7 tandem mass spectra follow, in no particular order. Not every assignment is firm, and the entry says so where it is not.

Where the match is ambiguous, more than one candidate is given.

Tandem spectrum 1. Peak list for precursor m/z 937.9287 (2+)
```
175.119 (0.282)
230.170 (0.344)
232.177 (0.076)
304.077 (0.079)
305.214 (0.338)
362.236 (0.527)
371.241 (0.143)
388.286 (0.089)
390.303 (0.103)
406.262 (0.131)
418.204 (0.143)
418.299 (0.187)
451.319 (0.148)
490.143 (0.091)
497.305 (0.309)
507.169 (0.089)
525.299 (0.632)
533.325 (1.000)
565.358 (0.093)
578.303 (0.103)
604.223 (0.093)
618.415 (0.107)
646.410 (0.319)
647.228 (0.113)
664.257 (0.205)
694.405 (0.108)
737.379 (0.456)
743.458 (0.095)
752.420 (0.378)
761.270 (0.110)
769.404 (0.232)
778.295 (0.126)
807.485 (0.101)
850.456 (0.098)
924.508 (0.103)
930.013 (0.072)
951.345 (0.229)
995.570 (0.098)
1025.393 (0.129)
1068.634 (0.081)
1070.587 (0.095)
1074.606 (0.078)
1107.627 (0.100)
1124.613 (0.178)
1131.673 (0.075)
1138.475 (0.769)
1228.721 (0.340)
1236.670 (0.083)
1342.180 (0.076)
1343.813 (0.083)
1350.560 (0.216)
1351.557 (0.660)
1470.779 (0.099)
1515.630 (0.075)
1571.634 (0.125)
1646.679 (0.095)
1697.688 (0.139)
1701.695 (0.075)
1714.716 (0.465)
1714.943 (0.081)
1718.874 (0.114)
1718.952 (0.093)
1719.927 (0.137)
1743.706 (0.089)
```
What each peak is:
y(1)+: 175.12
int PC[+45.9877]G: 304.08
whole tag: 305.21
b(1)+: 362.24
y(4)+: 418.20
int PC[+45.9877]GGE: 490.14
a(2)+: 497.31
b(2)+: 525.30
y(6)-NH3+: 647.23
y(6)+: 664.26
b(4)+: 737.38
y(7)-NH3+: 761.27
y(7)+: 778.30
b(5)+: 850.46
y(8)-NH3+: 951.35
y(9)+: 1025.39
y(10)+: 1138.48
y(12)+: 1350.56
Peptide: [+304.2071]-GYPDIGW[+3.9949]NPC[+45.9877]GGER - 40%; something else - 60%

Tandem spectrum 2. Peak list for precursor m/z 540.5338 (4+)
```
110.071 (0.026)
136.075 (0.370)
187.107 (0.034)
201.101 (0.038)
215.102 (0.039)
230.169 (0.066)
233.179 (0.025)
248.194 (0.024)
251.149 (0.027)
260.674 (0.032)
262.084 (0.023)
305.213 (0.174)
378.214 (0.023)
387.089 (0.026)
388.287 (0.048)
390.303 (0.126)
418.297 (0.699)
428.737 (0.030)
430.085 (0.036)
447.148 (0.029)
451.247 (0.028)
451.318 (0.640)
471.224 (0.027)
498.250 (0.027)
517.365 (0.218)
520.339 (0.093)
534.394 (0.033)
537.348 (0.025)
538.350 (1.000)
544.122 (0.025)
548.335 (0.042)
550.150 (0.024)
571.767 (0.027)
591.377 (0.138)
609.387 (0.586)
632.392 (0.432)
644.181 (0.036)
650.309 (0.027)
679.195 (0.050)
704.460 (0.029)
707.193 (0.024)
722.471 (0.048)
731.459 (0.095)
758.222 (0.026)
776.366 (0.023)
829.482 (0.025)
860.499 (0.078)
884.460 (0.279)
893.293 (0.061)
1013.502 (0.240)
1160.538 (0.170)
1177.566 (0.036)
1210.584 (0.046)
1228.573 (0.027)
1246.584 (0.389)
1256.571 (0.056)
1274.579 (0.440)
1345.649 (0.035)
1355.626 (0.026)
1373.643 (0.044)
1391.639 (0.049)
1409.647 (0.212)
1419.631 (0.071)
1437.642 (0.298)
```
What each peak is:
imm. Y: 136.08
int VD-CO: 187.11
int VD: 215.10
y(2)-H2O++: 260.67
int M[Oxidation]N: 262.08
whole tag: 305.21
a(1)+: 390.30
b(1)+: 418.30
int EE[Cation:Al]M[Oxidation]: 430.09
y(1)+: 451.32
b(2)+: 517.37
y(2)-H2O+: 520.34
y(2)+: 538.35
y(3)-H2O+: 591.38
y(3)+: 609.39
b(3)+: 632.39
y(8)++: 650.31
y(4)-H2O+: 704.46
y(4)+: 722.47
b(4)+: 731.46
b(5)+: 860.50
b(6)+: 1013.50
b(7)+: 1160.54
b(8)-CH4SO+: 1210.58
a(8)+: 1246.58
b(8)-H2O+: 1256.57
b(8)+: 1274.58
b(9)-CH4SO+: 1373.64
a(9)+: 1409.65
b(9)-H2O+: 1419.63
b(9)+: 1437.64
Peptide: [TMTpro]-LVDVEEM[Oxidation]NYLASK[TMTpro] plus an aluminium ion in place of three protons (+23.958 Da), site not determined - 90%

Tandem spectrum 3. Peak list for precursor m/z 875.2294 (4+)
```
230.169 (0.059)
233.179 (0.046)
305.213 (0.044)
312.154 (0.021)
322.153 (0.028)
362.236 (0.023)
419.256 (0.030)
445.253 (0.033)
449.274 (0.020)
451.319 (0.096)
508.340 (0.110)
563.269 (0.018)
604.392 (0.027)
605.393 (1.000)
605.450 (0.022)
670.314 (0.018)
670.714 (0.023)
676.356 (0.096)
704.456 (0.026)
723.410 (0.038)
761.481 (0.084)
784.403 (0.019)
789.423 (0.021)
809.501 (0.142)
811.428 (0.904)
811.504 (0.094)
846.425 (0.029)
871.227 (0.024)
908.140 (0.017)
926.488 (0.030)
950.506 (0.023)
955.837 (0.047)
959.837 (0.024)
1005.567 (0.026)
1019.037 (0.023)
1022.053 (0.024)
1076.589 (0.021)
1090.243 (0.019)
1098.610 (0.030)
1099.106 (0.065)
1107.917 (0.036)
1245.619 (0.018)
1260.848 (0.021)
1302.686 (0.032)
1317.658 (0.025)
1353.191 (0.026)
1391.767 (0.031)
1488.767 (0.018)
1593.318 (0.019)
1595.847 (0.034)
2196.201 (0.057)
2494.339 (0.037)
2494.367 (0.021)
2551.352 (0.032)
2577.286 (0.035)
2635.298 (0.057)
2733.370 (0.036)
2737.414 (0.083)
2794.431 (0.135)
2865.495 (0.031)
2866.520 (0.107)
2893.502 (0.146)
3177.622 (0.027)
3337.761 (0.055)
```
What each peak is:
whole tag: 305.21
b(1)+: 362.24
b(2)+: 419.26
y(1)+: 451.32
y(2)+: 508.34
y(3)+: 605.39
b(12)+++: 670.71
b(5)+: 676.36
y(4)+: 704.46
y(5)+: 761.48
b(11)++: 789.42
b(7)+: 846.43
b(12)++: 1005.57
b(14)++: 1098.61
b(14)++ isotope: 1099.11
y(12)+: 1302.69
b(9)+: 1391.77
y(14)+: 1488.77
b(14)+: 2196.20
b(18)+: 2494.34
b(19)+: 2551.35
b(21)+: 2737.41
b(22)+: 2794.43
a(23)+: 2865.50
b(23)+: 2893.50
Peptide: [TMTpro]-GGP[Oxidation]GSP[Oxidation]GP[Oxidation]K[TMTpro]GEK[TMTpro]GEP[Oxidation]GGAGADGVPGK[TMTpro] - 70%; something else - 30%

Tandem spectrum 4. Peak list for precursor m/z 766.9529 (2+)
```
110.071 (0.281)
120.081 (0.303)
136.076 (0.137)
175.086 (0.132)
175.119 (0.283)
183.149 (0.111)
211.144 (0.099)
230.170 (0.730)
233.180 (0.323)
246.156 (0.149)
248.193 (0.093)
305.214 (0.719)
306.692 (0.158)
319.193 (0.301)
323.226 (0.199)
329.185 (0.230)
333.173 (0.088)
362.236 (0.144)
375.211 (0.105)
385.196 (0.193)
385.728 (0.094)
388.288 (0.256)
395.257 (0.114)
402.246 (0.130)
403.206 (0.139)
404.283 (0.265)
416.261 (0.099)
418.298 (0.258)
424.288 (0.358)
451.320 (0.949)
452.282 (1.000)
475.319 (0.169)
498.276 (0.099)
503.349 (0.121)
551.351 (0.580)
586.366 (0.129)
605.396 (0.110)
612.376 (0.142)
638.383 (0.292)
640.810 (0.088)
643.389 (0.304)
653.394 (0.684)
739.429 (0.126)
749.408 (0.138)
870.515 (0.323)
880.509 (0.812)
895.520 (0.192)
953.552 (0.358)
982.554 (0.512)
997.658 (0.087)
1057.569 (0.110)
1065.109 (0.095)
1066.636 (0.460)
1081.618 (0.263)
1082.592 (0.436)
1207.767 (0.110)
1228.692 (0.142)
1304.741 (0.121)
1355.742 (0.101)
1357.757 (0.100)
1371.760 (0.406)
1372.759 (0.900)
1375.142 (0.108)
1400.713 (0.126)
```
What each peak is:
imm. F: 120.08
whole tag: 305.21
a(1)+: 424.29
y(1)+: 451.32
b(1)+: 452.28
b(2)+: 551.35
b(3)+: 638.38
y(2)+: 653.39
b(4)-H2O+: 749.41
b(5)+: 880.51
y(4)+: 895.52
y(5)+: 982.55
y(6)+: 1081.62
b(6)+: 1082.59
Peptide: [TMTpro]-FVSELW[Oxidation]K[TMTpro] - 90%
Formula: C61[13C]14H115N11[15N]4O18
Precursor error: +1.1 ppm
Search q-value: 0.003
Order taken from the database: E4-L5

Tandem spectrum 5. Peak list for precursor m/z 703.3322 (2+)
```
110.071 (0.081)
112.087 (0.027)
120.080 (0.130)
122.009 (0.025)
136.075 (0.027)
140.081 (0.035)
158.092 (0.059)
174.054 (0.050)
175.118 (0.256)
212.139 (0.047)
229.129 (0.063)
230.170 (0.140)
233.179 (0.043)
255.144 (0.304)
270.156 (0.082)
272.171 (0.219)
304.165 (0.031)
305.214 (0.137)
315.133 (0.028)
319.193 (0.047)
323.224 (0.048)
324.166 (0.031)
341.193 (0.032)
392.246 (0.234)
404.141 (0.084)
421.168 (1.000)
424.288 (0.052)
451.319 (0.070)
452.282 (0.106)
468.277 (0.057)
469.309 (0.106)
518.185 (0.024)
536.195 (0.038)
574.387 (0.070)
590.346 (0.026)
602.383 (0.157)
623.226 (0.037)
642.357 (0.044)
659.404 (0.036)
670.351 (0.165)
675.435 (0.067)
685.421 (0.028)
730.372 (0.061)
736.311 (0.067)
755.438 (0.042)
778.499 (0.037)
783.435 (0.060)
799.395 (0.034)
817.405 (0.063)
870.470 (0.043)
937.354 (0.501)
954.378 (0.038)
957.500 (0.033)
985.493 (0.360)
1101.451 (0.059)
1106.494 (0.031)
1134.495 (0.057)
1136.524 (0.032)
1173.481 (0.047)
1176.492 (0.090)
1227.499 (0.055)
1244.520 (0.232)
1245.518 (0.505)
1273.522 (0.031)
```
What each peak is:
imm. R-NH3: 112.09
imm. F: 120.08
y(1)-NH3+: 158.09
y(1)+: 175.12
y(2)-NH3+: 255.14
y(2)+: 272.17
whole tag: 305.21
y(3)-NH3+: 404.14
y(3)+: 421.17
a(1)+: 424.29
b(1)+: 452.28
y(4)-H2O+: 518.19
y(4)+: 536.20
y(5)+: 623.23
a(2)+: 642.36
b(2)+: 670.35
y(6)+: 736.31
a(3)+: 755.44
b(3)+: 783.44
b(4)+: 870.47
y(7)-NH3+: 937.35
y(7)+: 954.38
a(5)+: 957.50
b(5)+: 985.49
a(6)+: 1106.49
b(6)+: 1134.50
Peptide: [+304.2071]-FW[+31.9898]LSDC[+45.9877]PR - 40%; something else - 60%

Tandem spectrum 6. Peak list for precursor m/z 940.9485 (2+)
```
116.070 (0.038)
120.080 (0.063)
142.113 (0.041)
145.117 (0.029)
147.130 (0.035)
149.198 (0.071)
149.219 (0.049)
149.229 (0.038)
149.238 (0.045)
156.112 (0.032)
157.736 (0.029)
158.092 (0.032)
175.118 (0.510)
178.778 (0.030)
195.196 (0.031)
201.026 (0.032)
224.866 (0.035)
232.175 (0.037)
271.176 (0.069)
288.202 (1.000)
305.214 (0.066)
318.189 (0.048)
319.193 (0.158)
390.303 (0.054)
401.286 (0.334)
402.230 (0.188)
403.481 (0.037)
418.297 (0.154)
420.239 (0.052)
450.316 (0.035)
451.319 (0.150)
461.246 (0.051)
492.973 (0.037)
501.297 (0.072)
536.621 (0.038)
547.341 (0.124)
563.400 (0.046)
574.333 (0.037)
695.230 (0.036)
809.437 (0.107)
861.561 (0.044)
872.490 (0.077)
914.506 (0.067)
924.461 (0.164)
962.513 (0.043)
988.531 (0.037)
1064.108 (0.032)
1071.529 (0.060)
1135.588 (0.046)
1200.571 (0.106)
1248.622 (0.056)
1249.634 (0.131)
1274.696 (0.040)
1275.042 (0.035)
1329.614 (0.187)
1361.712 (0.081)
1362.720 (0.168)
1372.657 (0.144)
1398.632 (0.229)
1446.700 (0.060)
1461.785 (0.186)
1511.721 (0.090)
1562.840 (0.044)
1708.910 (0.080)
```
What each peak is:
imm. F: 120.08
y(1)-NH3+: 158.09
y(1)+: 175.12
y(2)-NH3+: 271.18
y(2)+: 288.20
whole tag: 305.21
a(1)+: 390.30
y(3)+: 401.29
b(1)+: 418.30
b(2)+: 547.34
b(4)+: 809.44
b(5)+: 924.46
b(6)+: 1071.53
b(7)+: 1200.57
b(8)+: 1329.61
Peptide: [+304.2071]-IEFDDFEEC[+45.9877]LLR isolated at M+2 - 90%

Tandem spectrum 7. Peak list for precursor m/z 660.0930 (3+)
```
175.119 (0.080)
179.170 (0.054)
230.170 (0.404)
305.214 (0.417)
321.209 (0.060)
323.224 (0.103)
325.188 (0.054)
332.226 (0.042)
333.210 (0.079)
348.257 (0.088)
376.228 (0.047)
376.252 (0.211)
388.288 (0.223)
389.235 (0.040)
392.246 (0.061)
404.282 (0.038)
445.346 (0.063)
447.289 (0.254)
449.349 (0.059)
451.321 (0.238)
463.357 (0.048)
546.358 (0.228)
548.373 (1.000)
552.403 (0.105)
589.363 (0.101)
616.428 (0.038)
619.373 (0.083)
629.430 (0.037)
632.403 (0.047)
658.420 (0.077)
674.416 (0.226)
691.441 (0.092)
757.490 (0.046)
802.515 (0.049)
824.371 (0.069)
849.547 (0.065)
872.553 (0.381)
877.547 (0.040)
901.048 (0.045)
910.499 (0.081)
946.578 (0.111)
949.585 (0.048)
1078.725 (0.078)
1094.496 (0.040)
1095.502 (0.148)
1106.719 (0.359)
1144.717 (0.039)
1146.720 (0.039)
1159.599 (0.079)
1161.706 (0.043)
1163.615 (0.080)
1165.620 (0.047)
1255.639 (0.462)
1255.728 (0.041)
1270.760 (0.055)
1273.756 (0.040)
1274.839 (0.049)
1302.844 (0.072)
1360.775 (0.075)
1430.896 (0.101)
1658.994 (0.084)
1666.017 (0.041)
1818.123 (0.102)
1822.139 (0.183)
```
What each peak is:
whole tag: 305.21
int PVQ: 325.19
a(1)+: 348.26
b(1)+: 376.25
b(2)+: 447.29
y(1)+: 451.32
b(3)+: 546.36
y(2)+: 548.37
int K[TMTpro]PV: 629.43
y(3)-H2O+: 658.42
b(4)+: 674.42
y(4)-H2O+: 757.49
y(5)+: 872.55
a(5)+: 1078.73
b(5)+: 1106.72
a(7)+: 1274.84
b(7)+: 1302.84
b(8)+: 1430.90
Peptide: [TMTpro]-AAVQK[TMTpro]PVQPK[TMTpro] - 99%
Formula: C72[13C]21H159N17[15N]6O22
Precursor error: +0.8 ppm
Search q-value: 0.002
Termini: one end was not made by the enzyme
Order taken from the database: P6-V7

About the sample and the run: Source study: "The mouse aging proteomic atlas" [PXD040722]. Biological source: Mus musculus. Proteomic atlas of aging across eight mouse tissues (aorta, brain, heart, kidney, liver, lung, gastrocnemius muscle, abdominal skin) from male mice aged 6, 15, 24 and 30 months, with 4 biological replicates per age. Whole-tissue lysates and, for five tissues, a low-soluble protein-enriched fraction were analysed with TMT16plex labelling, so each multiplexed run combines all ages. Digested with trypsin. Mass spectrometer used: Orbitrap Fusion Lumos.